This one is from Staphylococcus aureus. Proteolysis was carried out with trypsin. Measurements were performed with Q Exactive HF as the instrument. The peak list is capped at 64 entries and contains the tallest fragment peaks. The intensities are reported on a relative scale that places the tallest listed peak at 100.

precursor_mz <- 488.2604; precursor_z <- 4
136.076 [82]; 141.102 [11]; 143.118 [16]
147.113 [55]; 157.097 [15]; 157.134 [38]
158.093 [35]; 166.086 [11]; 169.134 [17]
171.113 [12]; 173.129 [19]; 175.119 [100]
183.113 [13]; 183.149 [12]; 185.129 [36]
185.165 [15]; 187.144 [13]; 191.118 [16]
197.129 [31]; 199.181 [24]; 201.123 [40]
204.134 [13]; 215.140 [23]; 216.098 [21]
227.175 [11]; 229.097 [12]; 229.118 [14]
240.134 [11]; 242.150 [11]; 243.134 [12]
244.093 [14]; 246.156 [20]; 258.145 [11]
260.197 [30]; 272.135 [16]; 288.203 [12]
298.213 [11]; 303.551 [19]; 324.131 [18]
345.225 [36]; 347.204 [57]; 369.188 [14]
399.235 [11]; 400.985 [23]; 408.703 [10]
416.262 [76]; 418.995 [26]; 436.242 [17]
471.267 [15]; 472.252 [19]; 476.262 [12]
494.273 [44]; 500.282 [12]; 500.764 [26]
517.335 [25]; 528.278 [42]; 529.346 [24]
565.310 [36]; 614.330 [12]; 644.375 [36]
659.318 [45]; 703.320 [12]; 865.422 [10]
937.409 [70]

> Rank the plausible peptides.
ALILHADHELNASAFTAR [high, 99%]

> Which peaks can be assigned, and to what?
{"a2": 157.134, "y1-NH3": 158.093, "y1": 175.119, "b2": 185.129, "y2": 246.156, "b3": 298.213, "internal HAD": 324.131, "y3": 347.204, "b8(2+)": 436.242, "y4-H2O": 476.262, "y4": 494.273, "b9(2+)": 500.764, "y5": 565.310, "b11(2+)": 614.330}

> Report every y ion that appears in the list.
y1, y2, y3, y4 and y5.

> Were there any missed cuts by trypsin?
None.

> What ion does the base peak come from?
m/z 175.119 is assigned as y1, that is, the last residue (R), charge 1+.

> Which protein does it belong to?
Citrate synthase (citZ, A0A380E2L7), residues 177 to 194 (not unique: other genes encoding it, 7).